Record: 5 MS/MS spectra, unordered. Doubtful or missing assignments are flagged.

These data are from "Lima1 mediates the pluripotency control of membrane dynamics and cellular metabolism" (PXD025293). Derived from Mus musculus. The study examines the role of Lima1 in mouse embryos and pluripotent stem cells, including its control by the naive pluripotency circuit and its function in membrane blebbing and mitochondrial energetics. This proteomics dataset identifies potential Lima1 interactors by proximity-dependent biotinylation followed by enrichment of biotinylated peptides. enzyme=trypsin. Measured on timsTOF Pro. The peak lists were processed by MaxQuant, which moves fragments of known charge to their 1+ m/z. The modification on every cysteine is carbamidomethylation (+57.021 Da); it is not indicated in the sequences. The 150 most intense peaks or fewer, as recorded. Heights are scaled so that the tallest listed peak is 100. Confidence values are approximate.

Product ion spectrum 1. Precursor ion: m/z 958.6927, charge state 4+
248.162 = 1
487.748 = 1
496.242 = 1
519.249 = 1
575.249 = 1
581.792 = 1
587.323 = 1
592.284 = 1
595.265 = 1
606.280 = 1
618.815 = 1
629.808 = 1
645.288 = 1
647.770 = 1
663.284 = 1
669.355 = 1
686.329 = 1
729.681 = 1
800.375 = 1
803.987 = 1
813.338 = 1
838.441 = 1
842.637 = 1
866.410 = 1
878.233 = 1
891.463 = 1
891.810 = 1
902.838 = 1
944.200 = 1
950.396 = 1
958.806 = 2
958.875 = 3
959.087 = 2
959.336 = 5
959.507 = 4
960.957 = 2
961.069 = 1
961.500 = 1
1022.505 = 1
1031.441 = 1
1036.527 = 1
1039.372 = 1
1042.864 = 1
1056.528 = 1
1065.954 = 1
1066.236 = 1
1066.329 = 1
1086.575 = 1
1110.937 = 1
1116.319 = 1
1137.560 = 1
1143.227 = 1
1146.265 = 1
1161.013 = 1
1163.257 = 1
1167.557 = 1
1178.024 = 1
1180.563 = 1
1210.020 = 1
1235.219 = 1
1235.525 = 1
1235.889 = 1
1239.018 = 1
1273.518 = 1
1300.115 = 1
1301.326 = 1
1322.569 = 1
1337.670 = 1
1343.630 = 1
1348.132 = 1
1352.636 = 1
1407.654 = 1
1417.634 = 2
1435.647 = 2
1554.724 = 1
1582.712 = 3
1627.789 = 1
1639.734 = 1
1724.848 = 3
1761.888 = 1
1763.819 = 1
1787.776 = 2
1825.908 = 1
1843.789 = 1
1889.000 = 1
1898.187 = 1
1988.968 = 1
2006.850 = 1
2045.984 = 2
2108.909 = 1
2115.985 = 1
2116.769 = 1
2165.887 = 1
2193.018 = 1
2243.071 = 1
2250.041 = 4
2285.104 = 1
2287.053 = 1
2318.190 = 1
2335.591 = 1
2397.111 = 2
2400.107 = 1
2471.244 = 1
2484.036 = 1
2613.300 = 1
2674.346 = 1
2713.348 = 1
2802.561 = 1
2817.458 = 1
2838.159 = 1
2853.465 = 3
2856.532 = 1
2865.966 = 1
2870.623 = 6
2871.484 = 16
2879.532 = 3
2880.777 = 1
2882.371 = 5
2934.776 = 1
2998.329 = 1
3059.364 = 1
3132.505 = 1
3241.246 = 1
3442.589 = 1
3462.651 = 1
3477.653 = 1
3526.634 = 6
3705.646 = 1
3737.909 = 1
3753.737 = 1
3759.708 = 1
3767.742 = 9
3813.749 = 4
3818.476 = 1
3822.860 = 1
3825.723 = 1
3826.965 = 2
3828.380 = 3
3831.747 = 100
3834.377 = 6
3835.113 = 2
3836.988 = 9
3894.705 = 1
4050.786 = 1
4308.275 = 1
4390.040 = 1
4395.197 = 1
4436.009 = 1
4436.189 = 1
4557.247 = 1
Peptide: TGM[Oxidation]PCHLHPTSSLFGMGYTPDYIVYHELVM[Dioxidation]TTK (long shot, 25%); TGM[Oxidation]PCHLHPTSSLFGM[Dioxidation]GYTPDYIVYHELVMTTK (long shot, 10%); something else (likely, 65%)
Peak identities (top candidate): p 3831.747, y30 3526.634, y25 2882.371, y19 2250.041, b14 1582.712, b13-H2O 1417.634, b13 1435.647, y20 2397.111, b15 1639.734, y18 2193.018, b8 950.396, a14 1554.724, b12 1322.569, a13 1407.654, b11 1235.525, y27 3132.505, y22+++ 866.410, b7 813.338, y30++ 1763.819, y2 248.162

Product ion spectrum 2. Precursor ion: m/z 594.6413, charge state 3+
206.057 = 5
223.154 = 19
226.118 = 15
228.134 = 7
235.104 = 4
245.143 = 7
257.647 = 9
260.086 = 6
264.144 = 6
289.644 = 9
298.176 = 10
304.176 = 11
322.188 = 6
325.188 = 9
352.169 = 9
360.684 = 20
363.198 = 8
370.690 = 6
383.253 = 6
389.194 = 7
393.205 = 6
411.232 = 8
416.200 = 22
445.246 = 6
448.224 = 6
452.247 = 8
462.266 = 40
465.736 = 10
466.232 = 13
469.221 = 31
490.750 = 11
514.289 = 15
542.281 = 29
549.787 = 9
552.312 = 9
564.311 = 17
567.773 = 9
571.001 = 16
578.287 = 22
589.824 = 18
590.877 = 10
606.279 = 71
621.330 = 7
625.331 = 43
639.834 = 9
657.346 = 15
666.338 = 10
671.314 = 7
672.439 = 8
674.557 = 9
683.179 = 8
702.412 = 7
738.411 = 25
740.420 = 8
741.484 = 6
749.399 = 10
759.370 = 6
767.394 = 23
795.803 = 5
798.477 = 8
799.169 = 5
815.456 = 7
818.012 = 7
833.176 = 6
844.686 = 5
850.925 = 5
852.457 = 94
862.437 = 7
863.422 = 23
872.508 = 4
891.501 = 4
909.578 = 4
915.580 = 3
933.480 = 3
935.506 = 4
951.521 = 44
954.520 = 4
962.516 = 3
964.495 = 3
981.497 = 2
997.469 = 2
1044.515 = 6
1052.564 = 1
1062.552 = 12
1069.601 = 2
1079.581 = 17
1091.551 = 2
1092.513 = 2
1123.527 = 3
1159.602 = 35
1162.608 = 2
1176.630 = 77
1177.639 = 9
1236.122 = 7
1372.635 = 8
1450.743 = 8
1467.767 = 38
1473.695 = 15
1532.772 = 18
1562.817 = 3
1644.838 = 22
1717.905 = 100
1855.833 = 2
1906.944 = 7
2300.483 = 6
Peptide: HIAM[Oxidation]HPQVNIYSVTR (near certain, 99%)
Species: Mus musculus; Peptide ends: one end was not made by the enzyme
Peak identities: y7 852.457, y10 1176.630, b5 606.279, y8 951.521, y5 625.331, y4 462.266, y13-CH4SO 1467.767, y10-NH3 1159.602, b4 469.221, b5-CH4SO 542.281, y6 738.411, b7-CH4SO 767.394, b7++ 416.200, y14 1644.838, a5 578.287, a2 223.154, y9 1079.581, y11++ 657.346, int. PQ 226.118, y9-NH3 1062.552, b3-H2O 304.176, b8++ 465.736, int. PQVNI 552.312, b6++ 352.169, int. PQV 325.188, y10 M+1 1177.639, int. QV 228.134, b3 322.188, y4-NH3 445.246, b9 1044.515

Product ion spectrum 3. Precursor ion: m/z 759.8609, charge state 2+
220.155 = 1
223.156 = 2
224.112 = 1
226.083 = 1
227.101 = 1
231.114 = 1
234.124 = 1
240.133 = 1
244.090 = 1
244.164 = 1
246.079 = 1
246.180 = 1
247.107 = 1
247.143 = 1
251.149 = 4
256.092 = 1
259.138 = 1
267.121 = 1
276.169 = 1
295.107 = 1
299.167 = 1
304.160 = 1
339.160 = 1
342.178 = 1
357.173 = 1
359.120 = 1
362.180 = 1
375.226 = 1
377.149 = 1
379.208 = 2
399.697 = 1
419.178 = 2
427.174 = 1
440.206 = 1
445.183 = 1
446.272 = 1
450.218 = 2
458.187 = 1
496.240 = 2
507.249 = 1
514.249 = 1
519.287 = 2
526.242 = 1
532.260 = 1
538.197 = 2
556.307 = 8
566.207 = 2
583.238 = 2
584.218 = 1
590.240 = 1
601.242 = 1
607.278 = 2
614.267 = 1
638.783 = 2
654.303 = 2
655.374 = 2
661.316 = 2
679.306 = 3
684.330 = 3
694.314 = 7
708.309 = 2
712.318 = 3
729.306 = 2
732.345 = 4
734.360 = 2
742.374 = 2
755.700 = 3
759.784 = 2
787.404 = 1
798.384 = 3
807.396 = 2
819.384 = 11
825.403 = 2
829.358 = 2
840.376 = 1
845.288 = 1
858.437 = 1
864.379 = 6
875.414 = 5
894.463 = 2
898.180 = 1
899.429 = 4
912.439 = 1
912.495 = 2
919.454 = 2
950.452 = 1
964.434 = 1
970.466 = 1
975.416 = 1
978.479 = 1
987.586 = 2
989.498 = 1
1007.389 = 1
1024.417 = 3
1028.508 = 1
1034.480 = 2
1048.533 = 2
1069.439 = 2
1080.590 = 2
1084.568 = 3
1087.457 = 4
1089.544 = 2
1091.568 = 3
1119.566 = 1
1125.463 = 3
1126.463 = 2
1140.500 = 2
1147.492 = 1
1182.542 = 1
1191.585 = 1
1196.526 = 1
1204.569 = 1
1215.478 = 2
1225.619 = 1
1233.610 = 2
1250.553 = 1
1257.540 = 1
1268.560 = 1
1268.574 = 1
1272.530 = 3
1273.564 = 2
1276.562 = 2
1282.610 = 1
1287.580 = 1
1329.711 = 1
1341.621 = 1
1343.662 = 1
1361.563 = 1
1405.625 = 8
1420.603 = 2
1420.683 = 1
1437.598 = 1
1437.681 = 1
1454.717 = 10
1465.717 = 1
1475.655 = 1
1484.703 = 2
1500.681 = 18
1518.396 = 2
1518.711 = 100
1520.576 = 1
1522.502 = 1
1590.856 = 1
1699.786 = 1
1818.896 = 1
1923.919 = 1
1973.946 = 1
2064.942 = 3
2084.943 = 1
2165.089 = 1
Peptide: LHQM[Oxidation]WLSW[Dioxidation]NQK (long shot, 35%); something else (likely, 65%)
Peak identities: p 1518.711, y10 1405.625, y5 694.314, b2 251.149, a5 684.330, b5 712.318, y8 1140.500, b6 825.403, b3 379.208, a2 223.156, y6 807.396, y4 607.278, y9 1268.574, b7 912.439, b9-NH3++ 614.267, b4 526.242, y9-H2O 1250.553, b3-NH3 362.180, y10-CH4SO 1341.621, y9-CH4SO 1204.569

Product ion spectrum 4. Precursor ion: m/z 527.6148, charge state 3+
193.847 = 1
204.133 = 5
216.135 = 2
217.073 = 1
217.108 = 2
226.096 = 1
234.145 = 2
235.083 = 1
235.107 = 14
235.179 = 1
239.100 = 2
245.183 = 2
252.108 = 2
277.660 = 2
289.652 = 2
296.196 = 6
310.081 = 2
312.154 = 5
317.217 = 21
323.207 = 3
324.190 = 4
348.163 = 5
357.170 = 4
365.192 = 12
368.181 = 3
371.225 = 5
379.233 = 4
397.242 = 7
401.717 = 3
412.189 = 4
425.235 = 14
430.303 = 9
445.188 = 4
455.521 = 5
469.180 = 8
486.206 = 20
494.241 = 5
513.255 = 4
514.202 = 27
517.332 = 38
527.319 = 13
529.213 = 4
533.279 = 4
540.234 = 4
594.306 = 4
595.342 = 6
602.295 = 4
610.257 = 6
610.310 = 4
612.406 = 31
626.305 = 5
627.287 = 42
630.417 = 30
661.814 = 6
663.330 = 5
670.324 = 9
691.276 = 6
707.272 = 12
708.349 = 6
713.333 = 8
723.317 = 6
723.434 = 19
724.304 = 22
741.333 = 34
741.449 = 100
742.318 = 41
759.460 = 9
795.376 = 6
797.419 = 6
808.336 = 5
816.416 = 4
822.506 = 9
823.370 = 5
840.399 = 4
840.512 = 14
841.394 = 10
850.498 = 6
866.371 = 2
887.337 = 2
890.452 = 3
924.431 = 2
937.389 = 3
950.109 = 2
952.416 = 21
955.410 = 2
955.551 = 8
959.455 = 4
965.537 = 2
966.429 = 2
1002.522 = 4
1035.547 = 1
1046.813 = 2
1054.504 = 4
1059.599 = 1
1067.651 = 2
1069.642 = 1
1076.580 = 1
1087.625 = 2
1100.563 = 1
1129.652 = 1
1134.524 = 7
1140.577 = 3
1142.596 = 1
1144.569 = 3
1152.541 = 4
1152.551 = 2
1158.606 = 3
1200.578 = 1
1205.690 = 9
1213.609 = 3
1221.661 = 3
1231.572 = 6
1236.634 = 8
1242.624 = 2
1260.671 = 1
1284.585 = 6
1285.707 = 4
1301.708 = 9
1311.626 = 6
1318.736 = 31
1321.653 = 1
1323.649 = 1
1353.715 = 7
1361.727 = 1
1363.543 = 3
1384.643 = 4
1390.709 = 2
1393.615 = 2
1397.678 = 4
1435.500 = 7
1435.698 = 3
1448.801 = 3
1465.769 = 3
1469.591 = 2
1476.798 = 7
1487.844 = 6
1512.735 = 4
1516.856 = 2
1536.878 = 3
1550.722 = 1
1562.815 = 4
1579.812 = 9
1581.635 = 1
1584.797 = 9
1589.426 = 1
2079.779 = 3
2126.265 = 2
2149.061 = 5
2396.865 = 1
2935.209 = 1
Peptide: DFNHINVE[Dehydrated]LSLLGK (very likely, 90%)
Peak identities: y7 741.449, b5 627.287, y5 517.332, b6 741.333, y12 1318.736, y6-H2O 612.406, y6 630.417, b4 514.202, b6-NH3 724.304, y3 317.217, a4 486.206, y7-H2O 723.434, int. E[Dehydrated]LSL 425.235, a2 235.107, y8 840.512, int. NHI 365.192, y8-H2O 822.506, y12-NH3 1301.708, y4 430.303, a6 713.333, b10-NH3 1134.524, b5-NH3 610.257, b6-H2O 723.317, b7-NH3 823.370, y2 204.133, y7++ 371.225, int. E[Dehydrated]LS 312.154, b7 840.399, int. VE[Dehydrated]L 324.190, b7-NH3++ 412.189, y13-NH3 1448.801, y10 1067.651, int. NH 252.108

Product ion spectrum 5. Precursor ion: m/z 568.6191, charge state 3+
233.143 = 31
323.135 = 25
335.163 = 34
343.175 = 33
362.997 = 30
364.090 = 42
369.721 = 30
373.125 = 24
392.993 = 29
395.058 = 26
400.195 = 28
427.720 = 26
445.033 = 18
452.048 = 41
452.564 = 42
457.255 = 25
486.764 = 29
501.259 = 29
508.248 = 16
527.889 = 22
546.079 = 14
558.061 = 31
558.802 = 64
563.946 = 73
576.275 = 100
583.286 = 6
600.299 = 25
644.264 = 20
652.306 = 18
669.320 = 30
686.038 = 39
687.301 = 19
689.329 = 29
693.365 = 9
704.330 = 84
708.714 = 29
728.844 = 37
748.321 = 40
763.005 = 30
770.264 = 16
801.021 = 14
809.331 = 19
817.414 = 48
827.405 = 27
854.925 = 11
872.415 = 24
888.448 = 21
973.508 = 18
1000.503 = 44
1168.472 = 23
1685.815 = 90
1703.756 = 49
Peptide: GHHHLSFALQTQN[Deamidated]GR (very likely, 85%); something else (long shot, 15%)
Peak identities: y5 576.275, y6 704.330, y7 817.414, b9 1000.503, b6++ 335.163, b6 669.320, y8 888.448, y6-NH3 687.301